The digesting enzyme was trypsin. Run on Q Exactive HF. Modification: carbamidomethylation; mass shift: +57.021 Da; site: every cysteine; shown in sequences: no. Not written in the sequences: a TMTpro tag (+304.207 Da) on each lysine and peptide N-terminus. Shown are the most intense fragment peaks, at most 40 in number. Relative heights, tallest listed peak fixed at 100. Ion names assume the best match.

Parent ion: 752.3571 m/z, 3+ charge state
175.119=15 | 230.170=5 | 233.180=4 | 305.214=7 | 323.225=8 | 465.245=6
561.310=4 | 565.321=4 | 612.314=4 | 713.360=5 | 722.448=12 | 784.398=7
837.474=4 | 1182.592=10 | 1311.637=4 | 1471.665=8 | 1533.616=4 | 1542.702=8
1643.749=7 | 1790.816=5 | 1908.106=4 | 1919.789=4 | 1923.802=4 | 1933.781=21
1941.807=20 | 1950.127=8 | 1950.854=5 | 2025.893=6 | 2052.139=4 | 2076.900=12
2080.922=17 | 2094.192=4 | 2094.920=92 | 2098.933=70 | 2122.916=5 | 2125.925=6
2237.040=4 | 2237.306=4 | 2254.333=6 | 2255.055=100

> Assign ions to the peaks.
175.119: y1; 722.448: y3; 837.474: y4; 1182.592: y7; 1311.637: y8; 1471.665: y9; 1542.702: y10; 1643.749: y11; 1790.816: y12; 465.245: b1; 612.314: b2; 713.360: b3; 784.398: b4; 1533.616: b10; 2255.055: precursor; 305.214: whole tag

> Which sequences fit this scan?
CFTACESEEDKDR
Conf.: 0.99